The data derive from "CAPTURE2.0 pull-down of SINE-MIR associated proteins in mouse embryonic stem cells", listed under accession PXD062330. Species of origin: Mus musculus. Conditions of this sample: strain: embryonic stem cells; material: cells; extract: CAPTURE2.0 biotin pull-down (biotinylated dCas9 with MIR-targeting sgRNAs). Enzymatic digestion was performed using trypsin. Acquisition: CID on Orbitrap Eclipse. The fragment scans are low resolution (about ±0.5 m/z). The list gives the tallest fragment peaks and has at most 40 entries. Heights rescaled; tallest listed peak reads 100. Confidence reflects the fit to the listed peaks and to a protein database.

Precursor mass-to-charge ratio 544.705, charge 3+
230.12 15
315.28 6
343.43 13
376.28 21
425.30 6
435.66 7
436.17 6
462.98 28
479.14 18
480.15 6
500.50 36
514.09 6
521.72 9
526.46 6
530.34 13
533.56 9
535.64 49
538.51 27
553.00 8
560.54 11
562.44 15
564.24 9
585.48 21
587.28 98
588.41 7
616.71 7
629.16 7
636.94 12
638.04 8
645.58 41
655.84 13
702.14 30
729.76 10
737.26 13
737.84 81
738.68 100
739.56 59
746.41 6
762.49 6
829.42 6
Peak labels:
mz,ion
376.28,y1 +K(tmt)
562.44,y3 +VS
762.49,y5 +SL
560.54,y6++ +K(tmt)
645.58,y8++ +GL
343.43,b1 +(tmt)-L
436.17,b4++ +GLK(tmt)
535.64,b6++ +SL
585.48,b7++ +V
629.16,b8++ +S
315.28,a1
Best hit: (tmt)-LGLK(tmt)SLVSK(tmt)
Confidence: 0.99
Modified residues: a TMT 6/10/11-plex tag on the N-terminus, a TMT 6/10/11-plex tag on K4 and a TMT 6/10/11-plex tag on K9
Chemical formula: C67[13C]12H141N14[15N]3O18
Share of listed intensity explained: 23%
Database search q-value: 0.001
Stretches of unproven order: G2-L3, S5-L6